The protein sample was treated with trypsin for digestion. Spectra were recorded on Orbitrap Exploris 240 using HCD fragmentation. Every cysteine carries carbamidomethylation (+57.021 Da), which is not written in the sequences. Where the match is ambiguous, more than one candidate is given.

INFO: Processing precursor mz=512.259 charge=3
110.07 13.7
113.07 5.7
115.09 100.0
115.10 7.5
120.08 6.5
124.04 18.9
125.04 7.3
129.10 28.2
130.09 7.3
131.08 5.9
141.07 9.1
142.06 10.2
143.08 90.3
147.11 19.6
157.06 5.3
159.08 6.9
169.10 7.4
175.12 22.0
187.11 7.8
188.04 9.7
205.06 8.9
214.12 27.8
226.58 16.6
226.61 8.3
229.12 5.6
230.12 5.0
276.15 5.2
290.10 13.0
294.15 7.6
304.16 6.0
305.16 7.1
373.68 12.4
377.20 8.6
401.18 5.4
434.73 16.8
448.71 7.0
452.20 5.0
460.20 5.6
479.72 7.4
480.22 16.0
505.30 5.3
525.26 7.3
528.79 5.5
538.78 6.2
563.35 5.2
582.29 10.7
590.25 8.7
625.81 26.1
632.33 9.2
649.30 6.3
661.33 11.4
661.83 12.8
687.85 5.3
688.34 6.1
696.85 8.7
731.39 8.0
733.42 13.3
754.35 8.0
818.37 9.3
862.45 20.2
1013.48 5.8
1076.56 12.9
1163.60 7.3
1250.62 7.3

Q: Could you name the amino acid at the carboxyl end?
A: K, that is, lysine.

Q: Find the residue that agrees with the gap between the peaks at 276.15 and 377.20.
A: Observed 101.05, residue mass 101.05, matched to threonine (T).

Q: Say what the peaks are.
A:
- 147.11: y1
- 276.15: y2
- 377.20: y3
- 505.30: y4
- 733.42: y6
- 862.45: y7
- 1076.56: y9
- 538.78: y9++
- 1163.60: y10
- 582.29: y10++
- 1250.62: y11
- 625.81: y11++
- 661.33: y12++
- 696.85: y13++
- 143.08: b2
- 214.12: b3
- 129.10: y1-H2O
- 130.09: y1-NH3
- 687.85: y13-H2O++
- 688.34: y13-NH3++
- 115.09: a2
- 131.08: internal AS-CO
- 141.07: internal AS-H2O
- 159.08: internal AS
- 229.12: internal VE
- 230.12: internal AAS
- 290.10: internal SSD
- 661.83: y12++ isotope

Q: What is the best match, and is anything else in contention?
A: AAAASSDVEEVKTEK [very high, 99%]

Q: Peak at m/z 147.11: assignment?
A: m/z 147.11 is due to y1, that is, the last residue (K), charge 1+.

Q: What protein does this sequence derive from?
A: Fructokinase-like 2, chloroplastic (FLN2, F4I0K2), residues 126 to 140; number of other genes with the same peptide: 2.

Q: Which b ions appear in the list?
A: b2 and b3.